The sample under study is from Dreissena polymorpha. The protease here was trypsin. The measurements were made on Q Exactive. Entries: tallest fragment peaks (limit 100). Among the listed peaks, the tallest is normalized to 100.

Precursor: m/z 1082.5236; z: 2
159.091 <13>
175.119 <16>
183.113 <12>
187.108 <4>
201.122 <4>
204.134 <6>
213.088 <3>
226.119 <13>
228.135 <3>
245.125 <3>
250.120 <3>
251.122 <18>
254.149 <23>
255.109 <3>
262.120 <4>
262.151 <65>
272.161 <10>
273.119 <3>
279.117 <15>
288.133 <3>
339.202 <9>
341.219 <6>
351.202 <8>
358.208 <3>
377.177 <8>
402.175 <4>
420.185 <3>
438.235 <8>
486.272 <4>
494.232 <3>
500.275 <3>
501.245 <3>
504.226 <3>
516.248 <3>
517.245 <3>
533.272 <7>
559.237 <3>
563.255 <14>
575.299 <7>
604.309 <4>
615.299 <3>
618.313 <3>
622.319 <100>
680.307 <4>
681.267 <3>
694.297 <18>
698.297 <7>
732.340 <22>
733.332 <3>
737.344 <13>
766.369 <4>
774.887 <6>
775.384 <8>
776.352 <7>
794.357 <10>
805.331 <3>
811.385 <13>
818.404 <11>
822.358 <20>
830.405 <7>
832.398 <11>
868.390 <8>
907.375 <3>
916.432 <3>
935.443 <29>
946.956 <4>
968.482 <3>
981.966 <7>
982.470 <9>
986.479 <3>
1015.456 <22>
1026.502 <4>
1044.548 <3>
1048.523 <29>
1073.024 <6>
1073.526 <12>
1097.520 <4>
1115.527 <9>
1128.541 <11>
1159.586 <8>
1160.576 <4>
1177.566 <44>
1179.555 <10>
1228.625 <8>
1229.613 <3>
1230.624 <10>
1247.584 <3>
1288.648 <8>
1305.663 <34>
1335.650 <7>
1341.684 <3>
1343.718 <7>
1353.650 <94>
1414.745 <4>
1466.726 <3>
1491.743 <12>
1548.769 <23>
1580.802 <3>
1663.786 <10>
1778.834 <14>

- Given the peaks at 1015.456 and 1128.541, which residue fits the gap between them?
  With a residue mass of 113.084, leucine or isoleucine (L/I) matches the gap of 113.085.

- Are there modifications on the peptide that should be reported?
  No reportable modification.

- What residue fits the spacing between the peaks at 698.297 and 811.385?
  Observed 113.088, residue mass 113.084, matched to leucine or isoleucine (L/I).

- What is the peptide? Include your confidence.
  MFFGTNIPQIFMDPSSFGK - 90%

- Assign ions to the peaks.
  622.319 y6; 1353.650 y12; 1015.456 y9; 732.340 internal PQIFMD; 251.122 a2; 279.117 b2; 737.344 y7; 811.385 b7; 1128.541 y10; 794.357 b7-NH3; 339.202 internal IPQ; 351.202 y3; 868.390 y8; 438.235 y4; 1335.650 y12-H2O; 698.297 b6; 204.134 y2; 604.309 y6-H2O; 486.272 internal PQIF; 187.108 y2-NH3; 681.267 b6-NH3; 420.185 internal FGTN; 273.119 internal GTN; 1466.726 y13; 255.109 internal GTN-H2O
Apparently also in the isolation window: LSALDDGWKELLQMWDSR, charge 2, m/z 1082.03; its peaks: 175.119 y1; 201.122 b2; 262.151 y2; 272.161 b3; 377.177 y3; 500.275 b5; 563.255 y4; 615.299 b6; 694.297 y5; 822.358 y6; 935.443 y7; 1048.523 y8; 1177.566 y9; 1228.625 b11; 1305.663 y10; 1491.743 y11; 1548.769 y12; 1663.786 y13